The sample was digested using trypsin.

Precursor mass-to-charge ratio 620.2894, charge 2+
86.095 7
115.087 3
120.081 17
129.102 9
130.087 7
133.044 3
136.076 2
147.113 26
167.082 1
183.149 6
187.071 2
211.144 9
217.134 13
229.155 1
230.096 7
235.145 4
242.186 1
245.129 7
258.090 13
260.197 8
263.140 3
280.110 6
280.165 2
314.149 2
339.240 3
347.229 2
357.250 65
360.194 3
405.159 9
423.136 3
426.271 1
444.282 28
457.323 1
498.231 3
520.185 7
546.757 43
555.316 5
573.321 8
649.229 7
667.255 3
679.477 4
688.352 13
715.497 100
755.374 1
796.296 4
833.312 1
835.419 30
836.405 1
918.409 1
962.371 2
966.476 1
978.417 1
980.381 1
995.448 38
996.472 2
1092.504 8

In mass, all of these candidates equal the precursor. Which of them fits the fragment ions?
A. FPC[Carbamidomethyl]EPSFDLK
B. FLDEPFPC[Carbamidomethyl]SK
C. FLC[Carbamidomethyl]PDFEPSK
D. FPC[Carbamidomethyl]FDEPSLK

D
b and y ions with a match: 10 for A, 3 for B, 3 for C and 16 for D.

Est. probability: 99%
What each peak is: 147.113: y1, 260.197: y2, 347.229: y3, 444.282: y4, 573.321: y5, 688.352: y6, 835.419: y7, 995.448: y8, 498.231: y8++, 1092.504: y9, 546.757: y9++, 245.129: b2, 405.159: b3, 667.255: b5, 796.296: b6, 980.381: b8, 129.102: y1-H2O, 130.087: y1-NH3, 242.186: y2-H2O, 426.271: y4-H2O, 555.316: y5-H2O, 978.417: y8-NH3, 962.371: b8-H2O, 217.134: a2, 230.096: int. PC[Carbamidomethyl]-CO, 258.090: int. PC[Carbamidomethyl], 423.136: int. C[Carbamidomethyl]FD, 520.185: int. PC[Carbamidomethyl]FD, 649.229: int. PC[Carbamidomethyl]FDE, 86.095: imm. L/I, 120.081: imm. F, 133.044: imm. C(cam)